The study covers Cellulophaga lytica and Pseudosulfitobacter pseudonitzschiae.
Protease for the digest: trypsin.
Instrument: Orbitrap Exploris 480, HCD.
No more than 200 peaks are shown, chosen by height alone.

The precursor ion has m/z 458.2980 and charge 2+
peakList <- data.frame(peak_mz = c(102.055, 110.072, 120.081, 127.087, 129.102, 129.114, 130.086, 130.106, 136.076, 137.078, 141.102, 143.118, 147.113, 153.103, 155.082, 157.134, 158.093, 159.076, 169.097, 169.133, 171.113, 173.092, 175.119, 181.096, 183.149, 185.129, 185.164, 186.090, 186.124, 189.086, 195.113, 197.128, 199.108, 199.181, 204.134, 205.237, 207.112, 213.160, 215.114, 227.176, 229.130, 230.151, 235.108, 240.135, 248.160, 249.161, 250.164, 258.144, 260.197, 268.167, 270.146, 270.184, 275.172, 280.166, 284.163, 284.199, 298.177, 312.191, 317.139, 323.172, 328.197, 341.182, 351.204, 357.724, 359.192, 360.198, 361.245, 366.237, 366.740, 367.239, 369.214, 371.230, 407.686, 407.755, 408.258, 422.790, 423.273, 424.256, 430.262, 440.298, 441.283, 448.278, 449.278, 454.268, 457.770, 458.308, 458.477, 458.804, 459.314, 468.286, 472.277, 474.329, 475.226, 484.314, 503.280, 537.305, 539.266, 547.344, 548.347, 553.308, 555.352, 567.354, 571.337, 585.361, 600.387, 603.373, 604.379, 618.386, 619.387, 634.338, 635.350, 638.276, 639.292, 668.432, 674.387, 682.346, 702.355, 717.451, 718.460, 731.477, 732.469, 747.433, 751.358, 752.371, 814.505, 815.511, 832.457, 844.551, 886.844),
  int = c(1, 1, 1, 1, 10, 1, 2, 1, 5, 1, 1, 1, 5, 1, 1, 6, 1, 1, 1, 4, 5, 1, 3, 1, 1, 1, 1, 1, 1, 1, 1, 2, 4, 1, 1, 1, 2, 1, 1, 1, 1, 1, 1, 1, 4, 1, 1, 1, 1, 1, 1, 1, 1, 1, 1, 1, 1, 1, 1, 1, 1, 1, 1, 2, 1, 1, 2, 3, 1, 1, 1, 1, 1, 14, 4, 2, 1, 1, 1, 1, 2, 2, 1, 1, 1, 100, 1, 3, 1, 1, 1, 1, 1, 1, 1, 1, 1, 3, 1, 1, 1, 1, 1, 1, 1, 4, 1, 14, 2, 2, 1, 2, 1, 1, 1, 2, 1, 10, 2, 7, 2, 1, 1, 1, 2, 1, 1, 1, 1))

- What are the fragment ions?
  129.102,y1-H2O
157.134,a2
147.113,y1
248.160,y2
603.373,y5
366.237,y6(2+)
130.086,y1-NH3
357.724,y6-NH3(2+)
361.245,y3
555.352,b5
185.129,b2
249.161,y2 13C
585.361,y5-H2O
668.432,b6
474.329,y4
484.314,internal-LKEL
604.379,y5 13C
230.151,y2-H2O
366.740,y6(2+) 13C
371.230,internal-LKE
844.551,y7
367.239,y6(2+) 13C2
424.256,b4-H2O
250.164,y2 13C2
130.106,y1-H2O 13C
102.055,imm E

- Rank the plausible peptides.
  - ALKELITK (confidence 99%)
Looks chimeric with: TPVAVSTIK, charge 2, m/z 458.28; its peaks: b2 199.108, y2 260.197, b3 298.177, b4 369.214, y4 448.278, b5 468.286, y5 547.344, y6 618.386, y7 717.451, y8 814.505